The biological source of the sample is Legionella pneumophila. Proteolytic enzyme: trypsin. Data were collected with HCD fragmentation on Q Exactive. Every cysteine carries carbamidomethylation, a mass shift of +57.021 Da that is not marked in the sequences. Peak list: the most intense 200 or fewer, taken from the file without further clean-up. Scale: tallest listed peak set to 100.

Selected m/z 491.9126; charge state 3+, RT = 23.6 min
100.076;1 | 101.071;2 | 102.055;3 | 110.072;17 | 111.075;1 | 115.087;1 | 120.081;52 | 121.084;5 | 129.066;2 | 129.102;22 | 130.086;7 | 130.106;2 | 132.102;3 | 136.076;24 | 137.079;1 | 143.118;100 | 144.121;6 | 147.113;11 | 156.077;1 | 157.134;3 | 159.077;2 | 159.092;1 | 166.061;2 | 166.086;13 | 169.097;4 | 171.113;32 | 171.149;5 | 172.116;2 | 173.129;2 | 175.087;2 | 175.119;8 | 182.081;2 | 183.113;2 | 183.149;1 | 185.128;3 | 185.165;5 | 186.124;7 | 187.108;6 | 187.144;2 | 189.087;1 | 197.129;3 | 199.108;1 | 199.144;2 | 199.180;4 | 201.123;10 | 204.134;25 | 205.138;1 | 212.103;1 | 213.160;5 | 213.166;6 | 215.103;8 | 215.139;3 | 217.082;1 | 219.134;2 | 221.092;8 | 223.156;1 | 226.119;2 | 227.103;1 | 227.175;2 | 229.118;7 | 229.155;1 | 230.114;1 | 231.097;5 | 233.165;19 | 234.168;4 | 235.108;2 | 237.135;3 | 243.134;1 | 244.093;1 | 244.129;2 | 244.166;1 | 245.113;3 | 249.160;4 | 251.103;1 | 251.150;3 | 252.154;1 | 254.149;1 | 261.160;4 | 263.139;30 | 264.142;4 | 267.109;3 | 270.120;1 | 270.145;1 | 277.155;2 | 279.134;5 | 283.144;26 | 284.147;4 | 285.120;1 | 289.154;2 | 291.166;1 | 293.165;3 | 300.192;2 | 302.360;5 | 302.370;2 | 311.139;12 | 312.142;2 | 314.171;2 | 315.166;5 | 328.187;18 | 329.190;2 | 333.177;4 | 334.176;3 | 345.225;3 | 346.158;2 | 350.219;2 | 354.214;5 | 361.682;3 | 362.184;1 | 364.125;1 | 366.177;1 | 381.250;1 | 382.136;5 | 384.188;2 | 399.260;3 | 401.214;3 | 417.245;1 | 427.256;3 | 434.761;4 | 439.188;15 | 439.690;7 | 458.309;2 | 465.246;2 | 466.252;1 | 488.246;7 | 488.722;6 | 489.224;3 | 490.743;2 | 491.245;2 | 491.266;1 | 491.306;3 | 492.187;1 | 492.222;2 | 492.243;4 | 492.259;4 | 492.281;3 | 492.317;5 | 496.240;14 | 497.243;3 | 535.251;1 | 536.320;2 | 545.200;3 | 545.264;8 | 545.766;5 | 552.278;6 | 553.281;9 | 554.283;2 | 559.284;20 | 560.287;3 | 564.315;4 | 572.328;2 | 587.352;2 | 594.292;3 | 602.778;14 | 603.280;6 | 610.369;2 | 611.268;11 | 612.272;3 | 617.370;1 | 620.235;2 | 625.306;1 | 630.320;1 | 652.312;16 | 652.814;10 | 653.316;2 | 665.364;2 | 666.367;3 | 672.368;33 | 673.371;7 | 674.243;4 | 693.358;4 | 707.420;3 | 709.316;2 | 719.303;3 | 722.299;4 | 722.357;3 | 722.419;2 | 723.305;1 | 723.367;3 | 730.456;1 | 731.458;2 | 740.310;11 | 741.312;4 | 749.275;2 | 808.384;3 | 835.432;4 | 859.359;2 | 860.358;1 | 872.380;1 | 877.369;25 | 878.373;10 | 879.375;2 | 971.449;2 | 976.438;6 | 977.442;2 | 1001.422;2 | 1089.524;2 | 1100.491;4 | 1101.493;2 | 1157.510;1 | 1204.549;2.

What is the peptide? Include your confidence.
1. AVVDLVHEDYEGK (secure)

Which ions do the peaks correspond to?
- 143.12: a2
- 171.11: b2
- 877.37: y7
- 204.13: y2
- 136.08: imm Y
- 129.10: y1-H2O
- 328.19: VDL internal
- 110.07: imm H
- 652.31: y11 2+
- 439.19: y7 2+
- 496.24: y4
- 602.78: y10 2+
- 147.11: y1
- 740.31: y6
- 611.27: y5
- 878.37: y7 iso1
- 201.12: DL-CO internal
- 652.81: y11 2+ iso1
- 545.26: y9 2+
- 215.10: VD internal
- 229.12: DL internal
- 130.09: y1-NH3
- 186.12: y2-H2O
- 439.69: y7 2+ iso1
- 144.12: a2 iso1
- 488.72: y8 2+
- 976.44: y8
- 603.28: y10 2+ iso1
- 187.11: y2-NH3
- 185.17: LV-CO internal
- 382.14: HED internal
- 545.77: y9 2+ iso1
- 213.16: LV internal
- 315.17: y3-H2O
- 171.15: VV-CO internal
- 722.30: y6-H2O
- 333.18: y3
- 741.31: y6 iso1
- 102.06: imm E
- 267.11: HE internal
- 497.24: y4 iso1
- 612.27: y5 iso1
- 237.14: VH internal
- 489.22: y8 2+ iso1
- 545.20: HEDY internal
- 427.26: VVDL internal
- 859.36: y7-H2O
- 1089.52: y9
- 977.44: y8 iso1
- 172.12: b2 iso1
- 314.17: VVD internal
- 329.19: VDL internal iso1
- 1204.55: y10
- 130.11: y1-H2O iso1
- 465.25: DLVH internal
- 653.32: y11 2+ iso2
- 879.38: y7 iso2
- 350.22: LVH internal
- 199.14: VV internal
- 366.18: VHE internal
- 137.08: imm Y iso1
- 205.14: y2 iso1
- 860.36: y7-H2O iso1
- 364.13: HED-H2O internal
- 111.08: imm H iso1
- 723.31: y6-H2O iso1
- 466.25: DLVH internal iso1

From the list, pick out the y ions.
y1, y2, y3, y4, y5, y6, y7, y8, y9, y10 and y11.

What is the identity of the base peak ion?
The identity of the m/z 143.118 peak is a2: the first 2 residues (AV), charge 1+, minus CO.

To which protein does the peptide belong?
2-oxoglutarate dehydrogenase E1 component (JBK99_07415, A0AAN5Q0B1), residues 525 to 537; the same sequence is also encoded elsewhere (other genes: 4).